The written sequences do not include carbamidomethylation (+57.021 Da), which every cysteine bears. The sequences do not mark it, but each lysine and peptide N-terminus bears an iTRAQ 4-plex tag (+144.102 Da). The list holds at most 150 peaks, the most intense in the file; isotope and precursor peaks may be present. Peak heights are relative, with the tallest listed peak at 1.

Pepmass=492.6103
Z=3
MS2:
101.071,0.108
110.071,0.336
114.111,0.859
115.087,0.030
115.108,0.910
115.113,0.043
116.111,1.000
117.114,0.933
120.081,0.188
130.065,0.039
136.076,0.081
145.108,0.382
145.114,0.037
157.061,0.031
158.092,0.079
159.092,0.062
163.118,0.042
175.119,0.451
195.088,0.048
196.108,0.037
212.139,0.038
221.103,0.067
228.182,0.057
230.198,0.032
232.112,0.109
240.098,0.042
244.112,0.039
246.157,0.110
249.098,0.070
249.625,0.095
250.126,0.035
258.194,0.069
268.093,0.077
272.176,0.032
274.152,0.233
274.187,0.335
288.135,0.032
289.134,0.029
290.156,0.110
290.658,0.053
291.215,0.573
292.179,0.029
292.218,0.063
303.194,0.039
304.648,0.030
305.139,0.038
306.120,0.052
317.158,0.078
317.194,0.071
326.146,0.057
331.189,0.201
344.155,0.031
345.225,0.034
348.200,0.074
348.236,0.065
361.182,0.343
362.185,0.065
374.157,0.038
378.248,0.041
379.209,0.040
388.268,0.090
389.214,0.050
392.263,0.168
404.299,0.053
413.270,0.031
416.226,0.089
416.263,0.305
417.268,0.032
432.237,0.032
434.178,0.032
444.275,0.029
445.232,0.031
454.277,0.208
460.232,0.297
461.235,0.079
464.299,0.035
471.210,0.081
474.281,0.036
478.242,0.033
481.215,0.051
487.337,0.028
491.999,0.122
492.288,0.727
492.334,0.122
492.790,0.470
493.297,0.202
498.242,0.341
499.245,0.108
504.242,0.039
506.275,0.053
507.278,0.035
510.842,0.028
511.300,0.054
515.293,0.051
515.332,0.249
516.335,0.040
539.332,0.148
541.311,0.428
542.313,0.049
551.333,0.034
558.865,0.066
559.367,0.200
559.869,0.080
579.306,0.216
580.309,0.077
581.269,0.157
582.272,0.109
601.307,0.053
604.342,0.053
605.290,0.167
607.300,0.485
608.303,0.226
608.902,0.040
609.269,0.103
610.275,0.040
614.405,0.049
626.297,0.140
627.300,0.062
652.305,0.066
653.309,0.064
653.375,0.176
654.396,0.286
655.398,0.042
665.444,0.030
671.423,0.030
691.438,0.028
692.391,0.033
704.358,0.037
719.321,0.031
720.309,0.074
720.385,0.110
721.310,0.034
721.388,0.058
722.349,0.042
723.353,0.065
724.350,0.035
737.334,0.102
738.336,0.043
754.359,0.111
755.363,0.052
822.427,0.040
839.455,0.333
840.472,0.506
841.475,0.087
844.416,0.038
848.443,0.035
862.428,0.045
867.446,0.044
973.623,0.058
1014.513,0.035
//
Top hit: TAVVVGTVTDDVR, probability 0.99
Chemical formula: C60[13C]3H110N17[15N]O22
Calculated monoisotopic mass: 1474.8113 Da
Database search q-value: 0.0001
Taxon: Mus musculus
Neutral mass: 1474.809 Da
Residues whose order the peaks leave open: none
Fragment annotation:
  175.119 y1
  274.187 y2
  389.214 y3
  504.242 y4
  605.290 y5
  704.358 y6
  862.428 y8
  246.157 b1
  317.194 b2
  416.263 b3
  515.332 b4
  614.405 b5
  671.423 b6
  158.092 y1-NH3
  244.112 y4-NH3++
  844.416 y8-H2O
  388.268 a3
  487.337 a4
  145.108 tag ion
  114.111 reporter ion
  115.108 reporter ion
  115.113 reporter ion
  116.111 reporter ion
  117.114 reporter ion
  417.268 b3 isotope
  516.335 b4 isotope

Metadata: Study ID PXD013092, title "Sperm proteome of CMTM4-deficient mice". Sample from Mus musculus. Sample conditions: material: sperm; itraq mix: Cmtm4 knockout and wild type. Digest: trypsin. Data were collected on Q Exactive.